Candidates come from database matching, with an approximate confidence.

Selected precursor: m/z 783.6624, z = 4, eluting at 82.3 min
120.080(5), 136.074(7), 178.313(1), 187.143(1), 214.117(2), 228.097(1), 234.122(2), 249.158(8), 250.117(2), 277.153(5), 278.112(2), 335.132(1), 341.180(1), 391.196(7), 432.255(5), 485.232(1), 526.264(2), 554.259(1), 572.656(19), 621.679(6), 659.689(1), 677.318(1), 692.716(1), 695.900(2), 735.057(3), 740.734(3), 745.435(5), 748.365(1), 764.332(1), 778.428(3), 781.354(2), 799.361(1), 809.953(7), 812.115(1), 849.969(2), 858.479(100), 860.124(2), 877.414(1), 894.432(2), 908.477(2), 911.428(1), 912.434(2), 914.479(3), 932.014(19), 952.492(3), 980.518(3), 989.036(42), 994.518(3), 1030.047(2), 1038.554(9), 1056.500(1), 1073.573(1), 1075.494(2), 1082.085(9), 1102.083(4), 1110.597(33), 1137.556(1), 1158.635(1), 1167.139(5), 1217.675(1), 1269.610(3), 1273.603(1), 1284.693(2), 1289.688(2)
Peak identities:
  120.080 immonium F
  136.074 immonium Y
  214.117 int VN
  249.158 a2
  250.117 int NY-CO
  277.153 b2
  278.112 int NY
  335.132 int NYG
  391.196 b3
  432.255 y4
  526.264 a4
  554.259 b4
  572.656 y15³⁺
  621.679 y16³⁺
  659.689 y17³⁺
  692.716 y18³⁺
  695.900 y12²⁺
  740.734 y20³⁺
  745.435 y13²⁺
  778.428 y21³⁺
  781.354 b7-H2O
  799.361 b7
  809.953 y14²⁺
  812.115 y22³⁺
  849.969 y15-NH3²⁺
  858.479 y15²⁺
  860.124 y24³⁺
  894.432 b8-H2O
  912.434 b8
  914.479 y25³⁺
  932.014 y16²⁺
  952.492 y26³⁺
  980.518 y17-NH3²⁺
  989.036 y17²⁺
  1030.047 y18-NH3²⁺
  1056.500 b10
  1073.573 y19-NH3²⁺
  1082.085 y19²⁺
  1102.083 y20-NH3²⁺
  1110.597 y20²⁺
  1137.556 b11-H2O
  1158.635 y21-NH3²⁺
  1167.139 y21²⁺
  1217.675 y22²⁺
  1269.610 b12
  1289.688 y24²⁺
What it could be:
- YLNYGSTIGSVNFPEVNLRPILHDGTVR, probability 99%
Modified residues: none | Chemical formula: C141H219N39O42 | Calculated monoisotopic mass: 3130.6200 Da | Bond coverage: 15 of 27 | Neutral mass: 3130.620 Da | Order not shown by the fragments: Y1-L2, G5-S6, N17-D24, G25-R28

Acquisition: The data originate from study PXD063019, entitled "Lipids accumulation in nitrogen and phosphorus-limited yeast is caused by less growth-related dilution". Organisms in this study: Yarrowia lipolytica and Rhodotorula toruloides. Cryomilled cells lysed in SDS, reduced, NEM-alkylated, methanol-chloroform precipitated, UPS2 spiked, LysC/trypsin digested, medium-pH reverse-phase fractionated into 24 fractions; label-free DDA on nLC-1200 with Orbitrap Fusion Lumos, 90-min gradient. Conditions of this sample: strain: IFO0880; material: cells; method: label-free data-dependent acquisition, Orbitrap Fusion Lumos. Digestion of the proteins employed trypsin. Peptide fragmentation: HCD.